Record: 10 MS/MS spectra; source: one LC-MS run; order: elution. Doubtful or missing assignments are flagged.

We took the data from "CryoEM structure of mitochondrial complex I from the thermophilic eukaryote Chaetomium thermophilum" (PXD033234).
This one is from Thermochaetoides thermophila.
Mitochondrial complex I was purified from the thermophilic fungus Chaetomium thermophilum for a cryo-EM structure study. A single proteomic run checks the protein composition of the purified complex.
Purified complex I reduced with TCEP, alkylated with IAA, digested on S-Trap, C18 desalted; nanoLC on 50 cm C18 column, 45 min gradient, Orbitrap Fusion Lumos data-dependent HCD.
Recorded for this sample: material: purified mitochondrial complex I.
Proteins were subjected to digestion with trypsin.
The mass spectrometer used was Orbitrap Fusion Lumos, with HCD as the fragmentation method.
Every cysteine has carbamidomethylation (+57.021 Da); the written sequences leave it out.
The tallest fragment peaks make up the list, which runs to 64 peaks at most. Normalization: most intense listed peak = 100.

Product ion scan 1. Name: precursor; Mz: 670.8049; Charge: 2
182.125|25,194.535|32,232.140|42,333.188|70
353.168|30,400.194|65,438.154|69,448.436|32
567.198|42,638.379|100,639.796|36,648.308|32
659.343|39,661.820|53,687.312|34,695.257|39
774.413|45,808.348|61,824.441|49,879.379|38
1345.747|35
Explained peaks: {"232.140": "y2", "333.188": "y3", "438.154": "b4", "567.198": "b5", "695.257": "b7", "774.413": "y8", "808.348": "b8", "879.379": "b9"}
Assignment: GVQEEAGLAETGR with an aluminium ion in place of three protons (+23.958 Da) (unlocalised)
Match confidence: 0.90
Protein match: ATP synthase subunit alpha (CTHT_0073120, G0SHR7)
Taxon: Chaetomium thermophilum

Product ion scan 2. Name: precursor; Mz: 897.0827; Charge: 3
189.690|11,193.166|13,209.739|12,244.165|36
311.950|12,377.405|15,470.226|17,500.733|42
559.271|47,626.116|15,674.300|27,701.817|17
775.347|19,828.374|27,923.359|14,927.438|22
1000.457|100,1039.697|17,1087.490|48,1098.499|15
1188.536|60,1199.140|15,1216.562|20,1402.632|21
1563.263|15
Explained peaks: {"244.165": "y2", "470.226": "b5-H2O", "500.733": "y9++", "559.271": "y5", "674.300": "y6", "701.817": "b14++", "775.347": "y7", "1000.457": "y9", "1087.490": "y10", "1188.536": "y11", "1216.562": "b12", "1402.632": "b14"}
Assignment: ESGLTSPKEESAEGVTSPQTN[Deamidated]GEEPK
Match confidence: 0.90
PTMs: deamidation on N21
Protein match: Protein transport protein SEC31 (CTHT_0002660, G0RZE3)
Taxon: Chaetomium thermophilum

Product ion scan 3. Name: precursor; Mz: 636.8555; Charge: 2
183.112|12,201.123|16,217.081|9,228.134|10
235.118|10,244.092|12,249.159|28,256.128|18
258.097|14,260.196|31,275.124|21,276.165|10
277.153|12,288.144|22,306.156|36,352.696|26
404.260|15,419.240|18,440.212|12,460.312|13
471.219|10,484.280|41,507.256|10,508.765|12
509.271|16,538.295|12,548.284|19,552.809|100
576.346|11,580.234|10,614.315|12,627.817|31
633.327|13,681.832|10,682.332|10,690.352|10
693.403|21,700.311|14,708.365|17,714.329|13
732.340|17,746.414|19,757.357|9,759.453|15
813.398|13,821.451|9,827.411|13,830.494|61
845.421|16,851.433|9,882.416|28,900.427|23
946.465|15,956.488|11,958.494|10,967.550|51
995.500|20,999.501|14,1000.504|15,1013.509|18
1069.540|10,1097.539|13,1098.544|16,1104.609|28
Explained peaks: {"183.112": "int. IS-H2O", "201.123": "int. IS", "235.118": "int. PH", "260.196": "y2", "275.124": "int. HH", "288.144": "b3-H2O", "306.156": "b3", "460.312": "y4", "484.280": "y9++", "507.256": "b10++", "552.809": "y10++", "700.311": "b7", "759.453": "y7", "813.398": "b8", "830.494": "y8", "882.416": "b9-H2O", "900.427": "b9", "967.550": "y9", "995.500": "b10-H2O", "1013.509": "b10", "1104.609": "y10"}
Assignment: APHHADAISIIK
Match confidence: 0.99
PTMs: none
Protein match: methylcrotonoyl-CoA carboxylase (CTHT_0013320, G0S1E6)
Taxon: Chaetomium thermophilum

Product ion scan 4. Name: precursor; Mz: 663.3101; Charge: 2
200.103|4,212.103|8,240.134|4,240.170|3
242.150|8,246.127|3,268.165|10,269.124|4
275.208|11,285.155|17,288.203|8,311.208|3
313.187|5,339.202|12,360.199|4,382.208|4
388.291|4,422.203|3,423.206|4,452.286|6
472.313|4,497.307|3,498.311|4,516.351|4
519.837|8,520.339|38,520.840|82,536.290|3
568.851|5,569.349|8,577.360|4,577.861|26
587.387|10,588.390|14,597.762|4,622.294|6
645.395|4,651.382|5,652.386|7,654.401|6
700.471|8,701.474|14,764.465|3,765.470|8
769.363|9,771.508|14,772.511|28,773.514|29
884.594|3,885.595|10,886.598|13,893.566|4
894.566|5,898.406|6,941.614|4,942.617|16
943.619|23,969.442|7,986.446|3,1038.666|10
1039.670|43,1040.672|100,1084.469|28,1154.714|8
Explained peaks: {"242.150": "b2", "360.199": "y3", "597.762": "y10-H2O++", "622.294": "y5", "769.363": "y6", "898.406": "y7", "969.442": "y8", "1084.469": "y9"}
Assignment: IQDAEFFDANR
Match confidence: 0.90
PTMs: none
Protein match: Putative ATP-binding cassette protein (CTHT_0067790, G0SGW3)
Taxon: Chaetomium thermophilum

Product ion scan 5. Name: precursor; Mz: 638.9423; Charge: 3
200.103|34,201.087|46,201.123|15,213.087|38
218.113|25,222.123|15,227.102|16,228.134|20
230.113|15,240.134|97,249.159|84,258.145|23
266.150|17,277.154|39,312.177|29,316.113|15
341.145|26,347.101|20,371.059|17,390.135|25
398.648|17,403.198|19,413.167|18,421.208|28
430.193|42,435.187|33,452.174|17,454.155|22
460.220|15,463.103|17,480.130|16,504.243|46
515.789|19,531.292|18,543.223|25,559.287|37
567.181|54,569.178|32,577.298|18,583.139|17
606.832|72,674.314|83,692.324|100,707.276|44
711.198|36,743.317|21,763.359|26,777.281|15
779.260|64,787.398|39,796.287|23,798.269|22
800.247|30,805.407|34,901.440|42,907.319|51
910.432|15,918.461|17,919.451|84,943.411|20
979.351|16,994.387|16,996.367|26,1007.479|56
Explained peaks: {"200.103": "y2-H2O", "201.087": "y2-NH3", "213.087": "int. PD", "218.113": "y2", "228.134": "int. IN", "240.134": "b2-H2O", "258.145": "b2", "316.113": "y3-NH3", "341.145": "int. PDQ", "371.059": "int. CAD[Cation:Al]", "403.198": "b3-H2O", "413.167": "y4-NH3", "421.208": "b3", "430.193": "y4", "435.187": "int. YGVD", "460.220": "b4-H2O", "480.130": "int. D[Cation:Al]PDQ", "559.287": "b5-H2O", "567.181": "int. PVCAD[Cation:Al]", "569.178": "y5", "577.298": "b5", "674.314": "b6-H2O", "692.324": "b6", "743.317": "b13++", "787.398": "b7-H2O", "800.247": "y7", "805.407": "b7", "901.440": "b8-H2O", "919.451": "b8", "996.367": "y9"}
Assignment: EKYGVDINPVCADPDQA with an aluminium ion in place of three protons (+23.958 Da) (unlocalised)
Match confidence: 0.90
Protein match: NADH-ubiquinone oxidoreductase-like protein (CTHT_0016630, G0S2B3)
Taxon: Chaetomium thermophilum

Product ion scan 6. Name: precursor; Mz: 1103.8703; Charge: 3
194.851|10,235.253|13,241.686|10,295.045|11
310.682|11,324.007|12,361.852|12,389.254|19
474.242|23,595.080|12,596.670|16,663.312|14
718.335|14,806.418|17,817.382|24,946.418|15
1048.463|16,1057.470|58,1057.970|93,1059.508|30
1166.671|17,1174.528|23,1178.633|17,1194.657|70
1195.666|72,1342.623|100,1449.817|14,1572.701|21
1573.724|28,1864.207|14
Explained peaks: {"389.254": "b3", "474.242": "y4", "663.312": "y12-NH3++", "817.382": "y7", "946.418": "y8", "1048.463": "y19-H2O++", "1057.470": "y19++", "1057.970": "y19++ isotope", "1059.508": "y9", "1166.671": "a11", "1174.528": "y10", "1194.657": "b11", "1195.666": "b11 isotope", "1342.623": "y12", "1572.701": "y14"}
Assignment: KFLPAPAQQNVPPESMTEPADLEEVDNANR at M+2
Match confidence: 0.90
PTMs: none
Protein match: Mitochondrial protein import protein mas5-like protein (CTHT_0067190, G0SGQ5)
Taxon: Chaetomium thermophilum

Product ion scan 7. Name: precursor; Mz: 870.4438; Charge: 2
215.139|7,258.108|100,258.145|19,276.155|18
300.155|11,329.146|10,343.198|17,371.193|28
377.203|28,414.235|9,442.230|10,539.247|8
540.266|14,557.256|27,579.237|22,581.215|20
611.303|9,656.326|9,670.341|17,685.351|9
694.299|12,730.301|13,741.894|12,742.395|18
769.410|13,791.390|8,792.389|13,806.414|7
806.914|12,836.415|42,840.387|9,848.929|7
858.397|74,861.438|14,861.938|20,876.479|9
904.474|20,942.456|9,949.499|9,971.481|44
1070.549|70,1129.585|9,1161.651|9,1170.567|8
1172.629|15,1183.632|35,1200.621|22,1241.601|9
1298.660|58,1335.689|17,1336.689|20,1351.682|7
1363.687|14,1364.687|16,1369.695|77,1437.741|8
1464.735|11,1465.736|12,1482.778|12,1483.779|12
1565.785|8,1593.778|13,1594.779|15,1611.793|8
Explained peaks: no assignments
Assignment: unknown

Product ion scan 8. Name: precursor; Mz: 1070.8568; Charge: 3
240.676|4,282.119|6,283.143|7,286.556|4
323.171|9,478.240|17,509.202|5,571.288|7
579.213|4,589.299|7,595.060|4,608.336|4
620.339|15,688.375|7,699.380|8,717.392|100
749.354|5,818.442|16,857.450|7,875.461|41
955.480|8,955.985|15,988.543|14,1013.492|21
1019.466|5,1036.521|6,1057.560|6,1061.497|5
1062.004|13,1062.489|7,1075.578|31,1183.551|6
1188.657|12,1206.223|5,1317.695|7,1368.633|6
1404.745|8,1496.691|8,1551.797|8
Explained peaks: {"282.119": "b3", "323.171": "int. PPQ", "478.240": "b5", "571.288": "int. PPQTF", "608.336": "int. PVPISN", "620.339": "y5", "688.375": "b7", "699.380": "y6-H2O", "717.392": "y6", "818.442": "y7", "857.450": "y8-H2O", "875.461": "y8", "988.543": "y9", "1036.521": "b10", "1057.560": "y10-H2O", "1075.578": "y10", "1183.551": "b11", "1188.657": "y11", "1317.695": "y12", "1368.633": "b13", "1404.745": "y13", "1496.691": "b14", "1551.797": "y14"}
Assignment: GSHPVPISNFM[Oxidation]NAQYFSEISLGTPPQTFK
Match confidence: 0.99
PTMs: oxidation on M11
Protein match: Aspartic-type endopeptidase-like protein (CTHT_0016370, G0S288)
Taxon: Chaetomium thermophilum

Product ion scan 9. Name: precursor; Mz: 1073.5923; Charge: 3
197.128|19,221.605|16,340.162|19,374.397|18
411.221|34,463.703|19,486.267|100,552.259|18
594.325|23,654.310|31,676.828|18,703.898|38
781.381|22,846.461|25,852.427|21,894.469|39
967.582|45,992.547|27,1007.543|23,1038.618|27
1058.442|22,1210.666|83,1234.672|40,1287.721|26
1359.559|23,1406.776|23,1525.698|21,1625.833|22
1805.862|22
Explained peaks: {"197.128": "int. VP", "340.162": "int. PNQ", "486.267": "y4", "594.325": "int. PPSSPK", "781.381": "b7", "894.469": "b8", "992.547": "y18++", "1007.543": "b9", "1210.666": "y22-NH3++", "1234.672": "b11", "1287.721": "y23++", "1406.776": "b26-NH3++"}
Assignment: SSDILQHLLINPPSSPKPLTFSFLVPNQK at M+1
Match confidence: 0.60

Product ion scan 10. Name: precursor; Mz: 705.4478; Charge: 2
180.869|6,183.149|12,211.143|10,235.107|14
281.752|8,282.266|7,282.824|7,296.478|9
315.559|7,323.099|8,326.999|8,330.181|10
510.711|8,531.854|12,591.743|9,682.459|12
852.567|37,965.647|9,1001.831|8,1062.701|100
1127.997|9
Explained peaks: {"183.149": "int. IP-CO", "211.143": "int. IP", "235.107": "b2", "330.181": "b3-H2O", "531.854": "y10++", "682.459": "y6", "852.567": "y8", "965.647": "y9", "1062.701": "y10"}
Assignment: FSIPIGLLLLAPR
Match confidence: 0.90
PTMs: none
Protein match: ATP-dependent 6-phosphofructokinase (CTHT_0014530, G0S1R4)
Taxon: Chaetomium thermophilum